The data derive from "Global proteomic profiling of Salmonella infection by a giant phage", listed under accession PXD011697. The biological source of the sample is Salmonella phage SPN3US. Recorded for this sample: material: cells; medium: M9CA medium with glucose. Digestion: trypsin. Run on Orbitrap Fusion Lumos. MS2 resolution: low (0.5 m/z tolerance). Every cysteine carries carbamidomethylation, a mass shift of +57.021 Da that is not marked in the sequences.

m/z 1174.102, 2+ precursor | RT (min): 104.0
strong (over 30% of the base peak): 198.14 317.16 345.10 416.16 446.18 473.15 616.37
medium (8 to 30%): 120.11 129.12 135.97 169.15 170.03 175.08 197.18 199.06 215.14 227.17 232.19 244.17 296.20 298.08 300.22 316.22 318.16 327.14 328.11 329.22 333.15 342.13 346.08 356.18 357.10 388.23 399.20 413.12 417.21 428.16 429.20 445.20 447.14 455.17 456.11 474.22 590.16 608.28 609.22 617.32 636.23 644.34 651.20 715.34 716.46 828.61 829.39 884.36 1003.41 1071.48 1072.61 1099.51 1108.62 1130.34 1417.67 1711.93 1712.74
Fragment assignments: {"y1 +R": 175.08, "y2 +G": 232.19, "y3 +T": 333.15, "y4 +I": 446.18, "y6 +GI": 616.37, "y8 +LV": 828.61, "y10 +NE": 1071.48, "y16": 1711.93, "b2 +[+26.0157]-NG": 198.14, "b3 +F": 345.10, "b4 +A": 416.16, "b5 +G": 473.15, "b6 +Y": 636.23, "y4-18": 428.16, "b3-18": 327.14, "b4-17": 399.20, "b5-18": 455.17, "b5-17": 456.11, "a3": 317.16, "a4": 388.23, "a5": 445.20, "a6": 608.28, "y7 or b7-18": 715.34, "imm F": 120.11, "imm Y": 135.97, "b4 isotope": 417.21, "y4 isotope": 447.14, "b5 isotope": 474.22, "y10 isotope": 1072.61}
Interpretation: [+26.0157]-NGFAGYPVVTEDNELVGIITGR
Match probability: 0.85
Lower-ranked matches: something unlisted 0.15
Monoisotopic mass: 2346.1856 Da
Intensity explained: 65%
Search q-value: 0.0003
Order not shown by the fragments: N1-G2, P7-D12, N13-E14, L15-V16, G17-I18